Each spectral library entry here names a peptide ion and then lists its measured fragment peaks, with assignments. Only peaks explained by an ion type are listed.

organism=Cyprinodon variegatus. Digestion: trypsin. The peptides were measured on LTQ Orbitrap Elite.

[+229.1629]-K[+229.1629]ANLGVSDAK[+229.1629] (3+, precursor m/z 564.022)
230.170 100 cleaved tag
376.276 20 y1
447.313 45 y2
562.338 10 y3
587.428 9 b1
649.372 32 y4
744.509 33 a3
772.506 74 b3
805.461 12 y6
942.612 76 b5
1243.740 35 b8
1690.045 72 precursor
How sure: secure

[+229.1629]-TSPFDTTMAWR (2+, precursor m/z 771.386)
104.053 10 immonium M
159.092 46 immonium W
175.119 57 y1
230.170 100 cleaved tag
303.223 26 a1
331.218 32 b1
344.172 31 y2-NH3
360.156 36 internal PFD
390.255 17 a2
418.250 41 b2
662.370 14 b4
765.372 72 y6
777.398 56 b5
860.437 11 b6-H2O
880.398 16 y7
979.496 12 b7
1124.520 32 y9
1211.547 15 y10
1541.763 12 precursor
How sure: secure